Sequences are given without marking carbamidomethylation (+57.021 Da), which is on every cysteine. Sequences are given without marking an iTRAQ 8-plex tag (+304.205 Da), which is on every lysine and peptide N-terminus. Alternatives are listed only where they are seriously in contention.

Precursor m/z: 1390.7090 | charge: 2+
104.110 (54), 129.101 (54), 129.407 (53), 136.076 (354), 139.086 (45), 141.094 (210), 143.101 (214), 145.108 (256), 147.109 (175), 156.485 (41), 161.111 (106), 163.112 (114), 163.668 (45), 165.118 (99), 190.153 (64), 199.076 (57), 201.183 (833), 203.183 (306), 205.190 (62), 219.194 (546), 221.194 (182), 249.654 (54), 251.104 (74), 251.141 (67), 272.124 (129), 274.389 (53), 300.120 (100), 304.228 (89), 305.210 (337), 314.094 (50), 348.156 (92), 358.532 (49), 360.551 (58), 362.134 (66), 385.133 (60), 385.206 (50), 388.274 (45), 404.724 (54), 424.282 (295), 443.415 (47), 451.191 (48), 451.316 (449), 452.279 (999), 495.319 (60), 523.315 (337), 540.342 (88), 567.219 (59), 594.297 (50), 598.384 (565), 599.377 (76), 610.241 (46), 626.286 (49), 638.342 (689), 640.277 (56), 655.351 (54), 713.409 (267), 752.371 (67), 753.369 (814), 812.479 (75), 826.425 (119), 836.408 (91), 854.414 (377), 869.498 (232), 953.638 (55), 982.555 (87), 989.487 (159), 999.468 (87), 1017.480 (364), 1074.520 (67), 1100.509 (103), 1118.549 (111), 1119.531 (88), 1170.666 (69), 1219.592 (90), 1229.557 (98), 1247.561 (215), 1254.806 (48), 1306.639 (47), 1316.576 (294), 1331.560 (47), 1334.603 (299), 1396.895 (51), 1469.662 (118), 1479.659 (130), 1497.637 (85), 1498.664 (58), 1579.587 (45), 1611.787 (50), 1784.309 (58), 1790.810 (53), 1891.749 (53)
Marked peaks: y1 451.32 | y2 598.38 | y3 713.41 | y4 812.48 | y5 869.50 | y8 1170.67 | b1 452.28 | b2 523.32 | b3 638.34 | b4 753.37 | b5 854.41 | b6 1017.48 | b8 1247.56 | b9 1334.60 | b5-H2O 836.41 | b6-H2O 999.47 | b7-H2O 1100.51 | b8-H2O 1229.56 | b9-H2O 1316.58 | b10-H2O 1479.66 | a1 424.28 | a2 495.32 | a5 826.43 | a6 989.49 | int(GVD) 272.12 | int(IGVD) 385.21 | immonium Y 136.08 | whole tag 305.21
Putative IDs:
  FADDTYTESYISTIGVDFK (99%)
Modifications: only the fixed ones | Molecular formula: C113[13C]14H190N26[15N]2O41 | Cleavages seen: 14 of 18 | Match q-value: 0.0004 | Protein's organism: Phaeodactylum tricornutum | Observed mass: 2779.403 Da | Residues whose order the peaks leave open: T7-E8, Y10-I11, S12-I14

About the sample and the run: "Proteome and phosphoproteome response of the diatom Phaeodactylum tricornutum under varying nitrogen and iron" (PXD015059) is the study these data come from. The sample was prepared from Phaeodactylum tricornutum. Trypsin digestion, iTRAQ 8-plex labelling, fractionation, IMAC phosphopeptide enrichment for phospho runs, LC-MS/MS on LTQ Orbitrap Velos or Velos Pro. The sample: material: cells. The protease here was trypsin. The instrument was LTQ Orbitrap Velos.